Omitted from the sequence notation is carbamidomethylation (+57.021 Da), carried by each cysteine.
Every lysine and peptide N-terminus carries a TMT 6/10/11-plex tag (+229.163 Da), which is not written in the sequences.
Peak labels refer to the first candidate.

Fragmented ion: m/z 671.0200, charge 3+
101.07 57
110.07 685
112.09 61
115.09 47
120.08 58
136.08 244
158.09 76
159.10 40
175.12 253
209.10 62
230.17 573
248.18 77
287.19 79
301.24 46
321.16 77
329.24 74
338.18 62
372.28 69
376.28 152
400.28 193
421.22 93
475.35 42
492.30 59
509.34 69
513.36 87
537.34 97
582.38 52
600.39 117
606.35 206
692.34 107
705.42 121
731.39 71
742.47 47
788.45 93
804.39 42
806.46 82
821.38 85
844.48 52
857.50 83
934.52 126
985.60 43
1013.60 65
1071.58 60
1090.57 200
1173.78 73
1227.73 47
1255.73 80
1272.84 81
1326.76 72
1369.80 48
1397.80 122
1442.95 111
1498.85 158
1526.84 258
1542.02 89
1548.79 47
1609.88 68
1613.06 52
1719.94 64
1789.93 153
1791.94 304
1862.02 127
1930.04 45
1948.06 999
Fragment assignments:
mz,ion
175.12,y1
338.18,y2
287.19,b1
400.28,b2
513.36,b3
600.39,b4
742.47,b6
857.50,b7
1013.60,b8
1255.73,b10
1326.76,b11
1397.80,b12
1526.84,b13
158.09,y1-17
321.16,y2-17
421.22,y3-64
692.34,y6-64
821.38,y7-64
1090.57,y9-64
582.38,b4-18
1609.88,b14-64
372.28,a2
985.60,a8
1227.73,a10
1369.80,a12
1498.85,a13
112.09,imm. R-17
136.08,imm. Y
230.17,whole tag
Best hit: GIISAADRLEAAEM(ox)YR, 99%
Modifications: oxidation on M14
Elemental formula: C83[13C]4H144N23[15N]O28S
Theoretical neutral mass: 2010.0407 Da
Precursor mass error: -1.3 ppm
Bonds covered: 13 of 15
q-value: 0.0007
From protein: Uridine 5'-monophosphate synthase (UMPS, P11172)
Position in protein: 452-467

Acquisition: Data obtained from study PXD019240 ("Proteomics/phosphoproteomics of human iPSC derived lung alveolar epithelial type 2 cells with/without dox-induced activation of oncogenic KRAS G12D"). Biological source: Homo sapiens. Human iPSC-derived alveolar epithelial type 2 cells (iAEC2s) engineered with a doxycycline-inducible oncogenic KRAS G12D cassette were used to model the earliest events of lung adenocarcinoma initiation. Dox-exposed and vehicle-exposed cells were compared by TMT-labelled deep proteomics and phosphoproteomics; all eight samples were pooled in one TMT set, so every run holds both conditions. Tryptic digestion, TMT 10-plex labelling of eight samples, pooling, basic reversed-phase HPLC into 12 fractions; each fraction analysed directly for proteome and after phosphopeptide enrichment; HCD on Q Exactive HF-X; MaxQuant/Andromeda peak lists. Sample details: strain: iPSC line with NKX2-1 GFP and SFTPC tdTomato reporters; material: iPSC-derived alveolar epithelial type 2 cells; genotype: doxycycline-inducible KRAS G12D in AAVS1; extract: whole proteome; tmt mix: doxycycline vs vehicle. The sample was digested using trypsin. Acquisition instrument: Q Exactive HF-X. Fragment peaks have been charge-reduced to 1+ wherever their charge could be determined.